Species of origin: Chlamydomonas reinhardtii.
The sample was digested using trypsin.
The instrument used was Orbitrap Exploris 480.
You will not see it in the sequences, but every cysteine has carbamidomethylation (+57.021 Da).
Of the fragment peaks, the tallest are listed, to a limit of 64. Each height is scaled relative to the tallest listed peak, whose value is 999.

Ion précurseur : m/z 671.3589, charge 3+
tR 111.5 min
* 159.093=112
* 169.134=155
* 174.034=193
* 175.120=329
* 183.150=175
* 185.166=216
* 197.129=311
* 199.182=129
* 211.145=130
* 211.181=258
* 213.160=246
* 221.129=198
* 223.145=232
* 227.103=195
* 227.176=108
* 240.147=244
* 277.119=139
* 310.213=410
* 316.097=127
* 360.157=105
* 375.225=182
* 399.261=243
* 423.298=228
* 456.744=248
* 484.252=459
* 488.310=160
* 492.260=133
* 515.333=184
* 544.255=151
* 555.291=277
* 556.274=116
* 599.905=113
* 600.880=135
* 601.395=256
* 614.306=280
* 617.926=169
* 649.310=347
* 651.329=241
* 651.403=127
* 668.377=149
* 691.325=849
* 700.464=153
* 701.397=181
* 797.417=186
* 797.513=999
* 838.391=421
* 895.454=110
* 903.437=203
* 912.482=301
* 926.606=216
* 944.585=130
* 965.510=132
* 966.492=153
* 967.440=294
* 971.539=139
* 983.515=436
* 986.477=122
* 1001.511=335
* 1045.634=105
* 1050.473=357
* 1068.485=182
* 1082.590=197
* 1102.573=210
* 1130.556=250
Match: [Acetyl]-RM[Oxidation]PTFFETFPVLLLDK - 0.80; else other - 0.20
Assigned peaks:
y3: 375.225
y4: 488.310
y5: 601.395
y6: 700.464
y7: 797.513
y7 2+: 399.261
y8: 944.585
y9: 1045.634
b4: 544.255
b5: 691.325
b6: 838.391
b7: 967.440
b8: 1068.485
b7-CH4SO: 903.437
b8-H2O: 1050.473
internal PVL: 310.213
internal PVLL: 423.298